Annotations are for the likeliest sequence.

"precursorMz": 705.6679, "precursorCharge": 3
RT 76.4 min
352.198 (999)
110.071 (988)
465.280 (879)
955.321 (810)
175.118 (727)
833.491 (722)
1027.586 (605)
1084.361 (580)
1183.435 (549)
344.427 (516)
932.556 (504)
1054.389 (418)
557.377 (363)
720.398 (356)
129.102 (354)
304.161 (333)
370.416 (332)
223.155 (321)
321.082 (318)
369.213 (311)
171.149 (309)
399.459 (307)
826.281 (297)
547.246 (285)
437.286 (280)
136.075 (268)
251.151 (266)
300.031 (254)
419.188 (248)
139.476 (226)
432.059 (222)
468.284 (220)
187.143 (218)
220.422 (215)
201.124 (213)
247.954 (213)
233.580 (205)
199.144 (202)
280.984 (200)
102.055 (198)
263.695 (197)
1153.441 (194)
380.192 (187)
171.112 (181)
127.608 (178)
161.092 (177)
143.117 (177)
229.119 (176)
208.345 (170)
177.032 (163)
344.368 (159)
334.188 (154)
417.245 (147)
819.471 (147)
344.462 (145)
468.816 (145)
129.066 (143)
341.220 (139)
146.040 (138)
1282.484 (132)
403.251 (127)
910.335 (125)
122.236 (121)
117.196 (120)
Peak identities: y1 +R 175.12 | y2 +E 304.16 | y3 +D 419.19 | y4 +Q 547.25 | y5 +C[Glutathione] 955.32 | y6 +E 1084.36 | y7 +V 1183.44 | y8 +V 1282.48 | b3 +ITH 352.20 | b4 +L 465.28 | b7 +PTG 720.40 | b8 +I 833.49 | b8++ 417.25 | b9 +V 932.56 | b3-H2O 334.19 | a2 187.14 | a4 437.29 | GI-CO internal 143.12 | GI internal 171.11 | VV-CO internal 171.15 | VV internal 199.14 | VE-CO internal 201.12 | HL-CO internal 223.16 | VE internal 229.12 | HL internal 251.15 | LPTG internal 369.21 | PTGIV internal 468.28 | E immonium 102.06 | H immonium 110.07
Proposed peptide: ITHLPTGIVVEC[Glutathione]QDER (probable)
Modifications: glutathionylation on C12; Molecular formula: C87H143N25O32S2; Theoretical neutral mass: 2113.9772 Da; Precursor mass error: +2.2 ppm; Share of listed intensity explained: 59%; Source protein: Peptide chain release factor 1 (prfA, P0A7I2); Precursor neutral mass: 2113.982 Da

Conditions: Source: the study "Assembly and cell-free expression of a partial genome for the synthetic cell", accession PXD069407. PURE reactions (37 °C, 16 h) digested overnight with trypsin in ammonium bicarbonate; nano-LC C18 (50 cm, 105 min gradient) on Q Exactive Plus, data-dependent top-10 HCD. Sample details: material: cell-free expression reaction (PURE system); time: 16 h at 37 °C; extract: tryptic digest. The proteins underwent trypsin digestion.